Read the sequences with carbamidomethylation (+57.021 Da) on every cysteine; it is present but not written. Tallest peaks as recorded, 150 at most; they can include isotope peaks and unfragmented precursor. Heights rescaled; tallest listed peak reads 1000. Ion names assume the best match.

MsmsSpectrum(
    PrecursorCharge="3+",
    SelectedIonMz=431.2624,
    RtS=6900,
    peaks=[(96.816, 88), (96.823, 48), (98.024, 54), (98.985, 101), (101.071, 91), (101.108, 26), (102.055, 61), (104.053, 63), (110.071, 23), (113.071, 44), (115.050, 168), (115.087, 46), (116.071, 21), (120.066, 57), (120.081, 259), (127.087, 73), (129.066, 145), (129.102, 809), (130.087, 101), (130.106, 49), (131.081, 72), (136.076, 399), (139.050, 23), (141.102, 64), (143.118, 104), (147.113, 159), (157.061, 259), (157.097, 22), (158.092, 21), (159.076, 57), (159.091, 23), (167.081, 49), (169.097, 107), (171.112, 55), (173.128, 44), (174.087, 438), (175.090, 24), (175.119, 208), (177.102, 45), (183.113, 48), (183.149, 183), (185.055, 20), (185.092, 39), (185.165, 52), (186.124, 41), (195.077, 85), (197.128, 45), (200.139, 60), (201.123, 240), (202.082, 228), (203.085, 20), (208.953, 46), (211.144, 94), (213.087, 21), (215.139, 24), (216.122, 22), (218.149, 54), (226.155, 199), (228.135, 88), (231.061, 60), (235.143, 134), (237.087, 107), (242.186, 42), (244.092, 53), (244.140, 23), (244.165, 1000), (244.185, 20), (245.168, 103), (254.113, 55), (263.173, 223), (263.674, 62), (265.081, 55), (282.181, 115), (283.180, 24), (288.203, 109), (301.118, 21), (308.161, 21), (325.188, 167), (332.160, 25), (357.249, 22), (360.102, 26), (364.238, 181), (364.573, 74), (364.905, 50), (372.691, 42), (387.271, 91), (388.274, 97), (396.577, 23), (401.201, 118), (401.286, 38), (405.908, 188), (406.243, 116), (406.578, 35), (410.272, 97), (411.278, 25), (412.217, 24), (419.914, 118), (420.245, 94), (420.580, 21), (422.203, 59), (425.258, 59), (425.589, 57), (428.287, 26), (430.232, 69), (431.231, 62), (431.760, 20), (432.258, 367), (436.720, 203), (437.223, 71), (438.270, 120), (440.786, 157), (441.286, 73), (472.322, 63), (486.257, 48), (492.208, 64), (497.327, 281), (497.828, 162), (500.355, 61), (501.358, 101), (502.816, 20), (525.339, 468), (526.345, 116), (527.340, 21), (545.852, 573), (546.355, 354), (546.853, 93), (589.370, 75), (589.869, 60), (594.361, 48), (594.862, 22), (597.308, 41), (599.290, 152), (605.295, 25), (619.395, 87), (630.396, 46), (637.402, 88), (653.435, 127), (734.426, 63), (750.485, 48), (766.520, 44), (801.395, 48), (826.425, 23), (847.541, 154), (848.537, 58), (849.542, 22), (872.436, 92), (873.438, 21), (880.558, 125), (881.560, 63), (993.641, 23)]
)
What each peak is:
147.113 y1
244.165 y2
357.249 y3
428.287 y4
525.339 y5
263.173 y5²⁺
653.435 y6
766.520 y7
880.558 y8
440.786 y8²⁺
993.641 y9
497.327 y9²⁺
545.852 y10²⁺
364.238 y10³⁺
589.370 y11²⁺
202.082 b2
412.217 b4
129.102 y1-H2O
130.087 y1-NH3
226.155 y2-H2O
185.055 b2-NH3
174.087 a2
425.258 prec-H2O³⁺
282.181 internal PAI
325.188 internal PLN
438.270 internal PLNL
101.108 Imm-K
130.106 y1-H2O iso1
175.090 a2 iso1
203.085 b2 iso1
245.168 y2 iso1
263.674 y5²⁺ iso1
364.573 y10³⁺ iso1
364.905 y10³⁺ iso2
425.589 prec-H2O³⁺ iso1
441.286 y8²⁺ iso1
497.828 y9²⁺ iso1
526.345 y5 iso1
546.355 y10²⁺ iso1
546.853 y10²⁺ iso2
589.869 y11²⁺ iso1
881.560 y8 iso1
Call: NSPLNLKPAIPK - 0.99
PTMs: none
Molecular formula: C59H102N16O16
Explained intensity: 47%
Precursor neutral mass: 1290.765 Da
Residues the ladder does not order: none

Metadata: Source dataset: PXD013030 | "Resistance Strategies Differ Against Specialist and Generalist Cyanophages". Experimental condition: organism: Synechococcus; treatment: uninfected. The proteins underwent trypsin digestion. Note that the data were acquired on Q Exactive with HCD fragmentation.